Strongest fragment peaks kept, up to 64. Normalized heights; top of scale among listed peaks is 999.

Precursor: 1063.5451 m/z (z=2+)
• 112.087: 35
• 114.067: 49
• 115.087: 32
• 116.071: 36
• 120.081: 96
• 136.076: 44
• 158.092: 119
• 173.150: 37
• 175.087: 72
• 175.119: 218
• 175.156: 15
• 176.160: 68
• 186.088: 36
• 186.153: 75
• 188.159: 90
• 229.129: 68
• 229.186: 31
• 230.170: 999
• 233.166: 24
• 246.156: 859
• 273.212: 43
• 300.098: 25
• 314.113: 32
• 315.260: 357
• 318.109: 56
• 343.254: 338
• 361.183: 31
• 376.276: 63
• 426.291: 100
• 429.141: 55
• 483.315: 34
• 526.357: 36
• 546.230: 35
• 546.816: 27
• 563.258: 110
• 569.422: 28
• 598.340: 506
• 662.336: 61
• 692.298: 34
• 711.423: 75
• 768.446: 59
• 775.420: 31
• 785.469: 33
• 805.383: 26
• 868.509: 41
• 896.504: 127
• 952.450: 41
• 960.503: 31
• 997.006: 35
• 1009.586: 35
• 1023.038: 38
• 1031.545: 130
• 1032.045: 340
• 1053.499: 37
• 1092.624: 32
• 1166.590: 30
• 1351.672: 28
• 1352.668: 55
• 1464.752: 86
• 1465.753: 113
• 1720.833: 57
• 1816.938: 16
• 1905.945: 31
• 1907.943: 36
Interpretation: (tmt)-LM(ox)GDLGQLTFLEW(ox)DAR (high, 90%)
Elemental formula: C92[13C]4H149N22[15N]O29S
Matched intensity: 76%
Cleavages seen: 12 of 15
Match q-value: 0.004
Protein match: NADH dehydrogenase [ubiquinone] 1 alpha subcomplex subunit 9, mitochondrial (Ndufa9, Q9DC69)
Residues: 96-111
Taxon: Mus musculus
Observed mass: 2125.076 Da
Marked peaks:
230.170 → tag ion
246.156 → y2
598.340 → b4-CH4SO
315.260 → a1
343.254 → b1
175.119 → y1
1031.545 → precursor-CH4SO++
896.504 → b7-CH4SO
158.092 → y1-NH3
1465.753 → y12 M+1
563.258 → y4
426.291 → b2-CH4SO
120.081 → immonium F
1464.752 → y12
711.423 → b5-CH4SO
229.129 → y2-NH3
662.336 → b4
768.446 → b6-CH4SO
318.109 → internal-W(ox)D
952.450 → y7
1053.499 → y8
186.088 → internal-GQ
112.087 → immonium R-NH3
1009.586 → b8-CH4SO
546.230 → y4-NH3
483.315 → b3-CH4SO
692.298 → y5
775.420 → b5
361.183 → y3
960.503 → b7
1166.590 → y9
1351.672 → y11
805.383 → y6
1816.938 → b14-CH4SO

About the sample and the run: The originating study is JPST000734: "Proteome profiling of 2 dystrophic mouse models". Species sampled: Mus musculus. Muscle cryosections lysed in SDS, filter-aided digestion with trypsin, TMT10plex labelling, IPG-IEF pH 3.7-4.9 peptide fractionation; nanoLC C18 with DMSO/formic acid gradient, Q Exactive data-dependent top-5 HCD. Experimental condition: strain: C57BL/6 background; material: tibialis anterior muscle; health: mixed: healthy and Duchenne muscular dystrophy models; time: 80 weeks of age; multiplexed genotypes: wild type, mdx, mdx52 (3 mice each); fraction: IEF fraction 14. Peptides were generated by digestion with trypsin. Fragment spectra were generated by HCD and measured on Q Exactive.